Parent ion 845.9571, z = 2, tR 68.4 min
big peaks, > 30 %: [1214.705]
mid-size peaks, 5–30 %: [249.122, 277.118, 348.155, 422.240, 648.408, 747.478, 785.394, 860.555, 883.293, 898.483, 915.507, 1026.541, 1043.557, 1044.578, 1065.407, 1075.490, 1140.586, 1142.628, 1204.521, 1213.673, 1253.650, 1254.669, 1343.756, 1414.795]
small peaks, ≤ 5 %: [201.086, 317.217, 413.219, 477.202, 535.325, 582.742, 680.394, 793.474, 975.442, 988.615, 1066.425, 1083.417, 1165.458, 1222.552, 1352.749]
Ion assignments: 422.240 = y4 | 535.325 = y5 | 648.408 = y6 | 747.478 = y7 | 860.555 = y8 | 988.615 = y9 | 1214.705 = y11 | 1343.756 = y12 | 1414.795 = y13 | 277.118 = b2 | 348.155 = b3 | 477.202 = b4 | 249.122 = a2 | 201.086 = int EA | 680.394 = int PEQLVL
Possible peptides:
1) FEAEPEQLVLIFAGK - 99%
Formula: C80H123N17O23; Calculated monoisotopic mass: 1689.8978 Da; Intensity explained: 50%; Bonds covered: 9 of 14; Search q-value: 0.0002; Precursor neutral mass: 1689.900 Da; Stretches of unproven order: F1-E2, P5-E6, F12-K15
Looks chimeric with: M(+15.99)PC(+57.02)AEDYLSVVLNQLC(+57.02)VLHEK [z=3] - 785.394 = y6 | 883.293 = b7 | 898.483 = y7 | 1026.541 = y8 | 1083.417 = b9 | 1140.586 = y9

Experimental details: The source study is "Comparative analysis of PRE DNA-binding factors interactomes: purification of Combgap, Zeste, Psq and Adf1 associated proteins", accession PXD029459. The origin of the sample is Drosophila melanogaster. Sample details: strain: S2 cells; material: nuclear extract; extract: immunoprecipitation eluate. Protease used: trypsin. MS instrument: Orbitrap Fusion Lumos.